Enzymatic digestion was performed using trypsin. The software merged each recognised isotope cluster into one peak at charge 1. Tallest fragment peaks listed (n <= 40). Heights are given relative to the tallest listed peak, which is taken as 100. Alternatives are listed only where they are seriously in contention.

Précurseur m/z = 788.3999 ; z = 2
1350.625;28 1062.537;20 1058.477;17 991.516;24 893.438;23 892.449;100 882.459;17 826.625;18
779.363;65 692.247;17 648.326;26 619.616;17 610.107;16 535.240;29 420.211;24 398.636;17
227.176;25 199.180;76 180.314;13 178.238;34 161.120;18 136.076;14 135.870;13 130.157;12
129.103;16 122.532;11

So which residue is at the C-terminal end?
Lysine, i.e. K.

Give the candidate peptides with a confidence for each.
LLDDQVIMIDSGEK
Confidence: secure, 99%
Alternative assignments: none close

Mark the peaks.
420.211 = y4; 535.240 = y5; 648.326 = y6; 779.363 = y7; 892.449 = y8; 991.516 = y9; 227.176 = b2; 129.103 = y1-18; 199.180 = a2